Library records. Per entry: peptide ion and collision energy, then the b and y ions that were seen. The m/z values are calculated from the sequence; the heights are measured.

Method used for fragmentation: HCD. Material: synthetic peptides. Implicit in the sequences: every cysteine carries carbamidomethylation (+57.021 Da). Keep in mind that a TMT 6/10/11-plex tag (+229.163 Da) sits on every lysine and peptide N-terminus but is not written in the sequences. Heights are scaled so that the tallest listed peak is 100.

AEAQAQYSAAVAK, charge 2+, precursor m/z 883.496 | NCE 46
301.207:49[b(1)] 376.276:31[y(1)] 388.247:1[y(6) 2+]
430.250:100[b(2)] 447.313:32[y(2)] 501.287:56[b(3)]
546.381:11[y(3)] 617.418:9[y(4)] 629.346:77[b(4)]
688.456:6[y(5)] 700.383:36[b(5)] 775.488:5[y(6)]
828.441:30[b(6)] 938.551:2[y(7)] 991.505:7[b(7)]
1066.609:1[y(8)] 1078.537:7[b(8)] 1149.574:3[b(9)]
1220.611:2[b(10)]

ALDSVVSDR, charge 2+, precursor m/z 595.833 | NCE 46
175.119:100[y(1)] 290.146:7[y(2)] 301.207:33[b(1)]
377.178:8[y(3)] 414.291:13[b(2)] 476.246:6[y(4)]
529.318:66[b(3)] 575.315:3[y(5)] 616.350:57[b(4)]
662.347:31[y(6)] 715.419:14[b(5)] 777.374:3[y(7)]
814.487:2[b(6)] 890.458:2[y(8)]

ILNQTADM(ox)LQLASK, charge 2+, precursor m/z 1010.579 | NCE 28
343.254:100[b(1)] 376.276:67[y(1)] 456.338:69[b(2)]
463.308:94[y(2)] 534.345:81[y(3)] 570.381:48[b(3)]
647.429:58[y(4)] 698.440:69[b(4)] 775.488:41[y(5)]
799.488:49[b(5)] 870.525:25[b(6)] 888.572:25[y(6)]
985.552:100[b(7)] 1035.607:54[y(7)] 1221.671:20[y(9)]
1322.719:20[y(10)] 1373.730:17[b(10)] 1486.814:18[b(11)]
1677.904:14[y(13)]